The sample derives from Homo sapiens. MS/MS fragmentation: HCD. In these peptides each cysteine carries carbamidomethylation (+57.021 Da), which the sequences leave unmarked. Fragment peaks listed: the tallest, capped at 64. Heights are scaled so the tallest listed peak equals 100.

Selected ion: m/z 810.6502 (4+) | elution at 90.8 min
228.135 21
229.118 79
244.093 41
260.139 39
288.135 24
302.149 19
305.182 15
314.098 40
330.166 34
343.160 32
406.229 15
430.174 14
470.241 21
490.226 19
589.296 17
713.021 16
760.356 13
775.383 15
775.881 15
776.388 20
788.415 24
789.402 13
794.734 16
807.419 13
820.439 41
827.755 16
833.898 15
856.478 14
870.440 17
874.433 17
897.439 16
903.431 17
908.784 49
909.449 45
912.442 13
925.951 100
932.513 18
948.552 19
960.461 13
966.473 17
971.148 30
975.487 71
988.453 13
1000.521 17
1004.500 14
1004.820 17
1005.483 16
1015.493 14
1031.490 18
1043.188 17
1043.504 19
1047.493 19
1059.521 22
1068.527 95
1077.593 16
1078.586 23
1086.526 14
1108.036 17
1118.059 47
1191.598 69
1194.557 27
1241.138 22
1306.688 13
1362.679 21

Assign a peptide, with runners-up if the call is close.
LDTWDQVFVWVGKDSQEEEKTEALTSAK
Estimated confidence: firm
Next best: nothing close

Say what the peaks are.
y3 305.182, y4 406.229, y8 820.439, y14²⁺ 775.881, y16²⁺ 897.439, y17²⁺ 925.951, y18²⁺ 975.487, y19²⁺ 1068.527, y20²⁺ 1118.059, y21²⁺ 1191.598, y21³⁺ 794.734, y22²⁺ 1241.138, y22³⁺ 827.755, y23³⁺ 870.440, y24²⁺ 1362.679, y24³⁺ 908.784, y26³⁺ 1004.500, b2 229.118, b3 330.166, y18-H2O²⁺ 966.473, y19-H2O²⁺ 1059.521, b9-H2O 1086.526, int(QV) 228.135, int(DQ) 244.093, int(TW-CO) 260.139, int(TW) 288.135, int(DQV) 343.160, int(WDQ) 430.174, int(DQVF) 490.226, y14²⁺+i 776.388

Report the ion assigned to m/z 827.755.
mz=827.755; ion=y22³⁺; description=the last 22 residues (VFVWVGKDSQEEEKTEALTSAK), charge 3+

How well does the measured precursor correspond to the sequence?
Computed m/z 810.6490, giving +1.4 ppm error.

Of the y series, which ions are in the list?
y3, y4, y8, y14, y16, y17, y18, y19, y20, y21, y22, y23, y24 and y26.

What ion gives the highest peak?
m/z 925.951: y17²⁺, the last 17 residues (GKDSQEEEKTEALTSAK), charge 2+.